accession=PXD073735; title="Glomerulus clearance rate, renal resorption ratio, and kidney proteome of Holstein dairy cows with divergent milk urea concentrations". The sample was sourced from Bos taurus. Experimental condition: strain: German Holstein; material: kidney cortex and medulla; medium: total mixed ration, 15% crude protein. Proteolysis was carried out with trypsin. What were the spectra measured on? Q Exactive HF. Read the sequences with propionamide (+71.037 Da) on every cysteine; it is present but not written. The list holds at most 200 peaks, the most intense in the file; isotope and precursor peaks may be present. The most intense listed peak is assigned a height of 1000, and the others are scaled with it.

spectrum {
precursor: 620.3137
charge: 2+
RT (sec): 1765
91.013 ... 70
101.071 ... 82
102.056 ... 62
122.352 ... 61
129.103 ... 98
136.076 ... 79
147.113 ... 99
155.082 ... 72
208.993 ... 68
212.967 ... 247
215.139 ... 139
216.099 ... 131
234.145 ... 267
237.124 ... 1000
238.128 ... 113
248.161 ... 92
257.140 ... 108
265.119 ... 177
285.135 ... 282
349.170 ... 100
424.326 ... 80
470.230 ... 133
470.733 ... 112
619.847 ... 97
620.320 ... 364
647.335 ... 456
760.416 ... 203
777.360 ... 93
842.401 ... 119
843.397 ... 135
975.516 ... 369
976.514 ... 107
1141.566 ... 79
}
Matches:
#1 TYSQIGNEVTK, probability 0.99
Error: -1.2 ppm | Intensity explained: 60% | Protein match: Kynurenine formamidase (AFMID, E1BLL5) | Position in protein: 52-62 | Order taken from the database: T1-Y2, S3-Q4, G6-V9
Assigned peaks: y1+ (147.113), y2+ (248.161), y6+ (647.335), y7+ (760.416), y9+ (975.516), b2+ (265.119), y1-H2O+ (129.103), a2+ (237.124), p++ (620.320), int. SQ (216.099), imm(Q) (101.071), imm(E) (102.056), imm(Y) (136.076), a2+ isotope (238.128), y9+ isotope (976.514)